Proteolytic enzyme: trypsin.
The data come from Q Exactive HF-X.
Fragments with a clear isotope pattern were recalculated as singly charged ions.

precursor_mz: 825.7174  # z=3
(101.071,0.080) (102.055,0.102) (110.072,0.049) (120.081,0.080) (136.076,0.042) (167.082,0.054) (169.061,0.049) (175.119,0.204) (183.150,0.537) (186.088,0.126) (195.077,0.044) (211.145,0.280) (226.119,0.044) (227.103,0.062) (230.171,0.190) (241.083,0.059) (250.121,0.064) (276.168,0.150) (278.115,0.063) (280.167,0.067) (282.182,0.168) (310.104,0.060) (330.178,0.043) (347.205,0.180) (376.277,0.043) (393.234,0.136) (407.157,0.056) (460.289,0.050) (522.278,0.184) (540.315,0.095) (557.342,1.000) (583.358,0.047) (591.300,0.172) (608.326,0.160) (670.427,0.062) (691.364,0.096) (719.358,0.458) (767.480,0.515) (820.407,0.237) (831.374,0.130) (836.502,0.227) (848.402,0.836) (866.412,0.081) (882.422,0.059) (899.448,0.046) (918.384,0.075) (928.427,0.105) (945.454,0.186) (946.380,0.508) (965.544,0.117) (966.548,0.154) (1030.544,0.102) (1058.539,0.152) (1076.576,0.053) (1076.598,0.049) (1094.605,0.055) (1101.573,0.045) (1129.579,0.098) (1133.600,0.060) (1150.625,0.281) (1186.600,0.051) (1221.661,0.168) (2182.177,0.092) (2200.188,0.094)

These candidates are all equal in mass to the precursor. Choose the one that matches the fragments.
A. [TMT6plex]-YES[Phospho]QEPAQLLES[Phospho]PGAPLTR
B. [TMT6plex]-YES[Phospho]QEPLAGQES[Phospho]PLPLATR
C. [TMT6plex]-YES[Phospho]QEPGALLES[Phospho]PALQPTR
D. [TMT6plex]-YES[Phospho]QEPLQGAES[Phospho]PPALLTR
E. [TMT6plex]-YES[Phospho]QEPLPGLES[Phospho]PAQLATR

Chosen: B ([TMT6plex]-YES[Phospho]QEPLAGQES[Phospho]PLPLATR). b and y ions matched to peaks: 6 for A, 10 for B, 5 for C, 7 for D and 7 for E.

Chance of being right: 99%
Annotated peaks: 101.07 (imm. Q); 102.06 (imm. E); 136.08 (imm. Y); 175.12 (y1); 183.15 (internal-PL-28); 186.09 (internal-GQ); 211.15 (internal-PL); 227.10 (internal-EP); 230.17 (intact tag); 276.17 (y2); 282.18 (internal-PLA); 330.18 (y3-17); 347.21 (y3); 393.23 (b1); 460.29 (y4); 522.28 (b2); 540.32 (y5-17); 557.34 (y5); 591.30 (b3-98); 670.43 (y6); 719.36 (b4-98); 767.48 (y7); 836.50 (y8-98); 848.40 (b5-98); 918.38 (a5); 945.45 (b6-98); 946.38 (b5); 965.54 (y9-98); 1058.54 (b7-98); 1129.58 (b8-98); 1150.63 (y11-98); 1186.60 (b9-98); 1221.66 (y12-98)